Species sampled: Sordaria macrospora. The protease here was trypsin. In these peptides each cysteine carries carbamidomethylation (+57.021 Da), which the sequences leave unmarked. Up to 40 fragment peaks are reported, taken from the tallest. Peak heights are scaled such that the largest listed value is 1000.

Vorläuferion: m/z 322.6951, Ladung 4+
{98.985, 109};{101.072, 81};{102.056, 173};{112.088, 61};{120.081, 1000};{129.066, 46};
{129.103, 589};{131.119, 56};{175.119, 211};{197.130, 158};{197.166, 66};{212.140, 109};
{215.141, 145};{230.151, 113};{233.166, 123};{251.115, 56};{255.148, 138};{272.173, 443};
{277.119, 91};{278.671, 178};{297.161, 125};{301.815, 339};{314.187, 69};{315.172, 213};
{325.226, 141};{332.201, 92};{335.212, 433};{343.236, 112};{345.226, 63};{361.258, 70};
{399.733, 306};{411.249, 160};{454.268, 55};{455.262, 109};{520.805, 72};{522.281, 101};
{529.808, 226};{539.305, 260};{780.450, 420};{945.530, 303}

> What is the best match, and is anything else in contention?
TKLFEIQRPR (firm)

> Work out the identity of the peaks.
175.12 = y1, 272.17 = y2, 278.67 = y4++, 335.21 = y5++, 399.73 = y6++, 945.53 = y7, 529.81 = y8++, 230.15 = b2, 343.24 = b3, 255.15 = y2-NH3, 411.25 = y3-NH3, 539.31 = y4-NH3, 780.45 = y6-H2O, 520.81 = y8-H2O++, 212.14 = b2-H2O, 325.23 = b3-H2O, 277.12 = int(FE), 101.07 = immonium Q, 102.06 = immonium E, 112.09 = immonium R-NH3, 120.08 = immonium F

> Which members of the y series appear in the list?
y1, y2, y4, y5, y6, y7 and y8.

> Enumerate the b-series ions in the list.
b2 and b3.

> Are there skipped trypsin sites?
Yes, 1; the enzyme did not cut after K2.

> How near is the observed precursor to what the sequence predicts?
Calculated m/z 322.6938 implies an error of +4.2 ppm.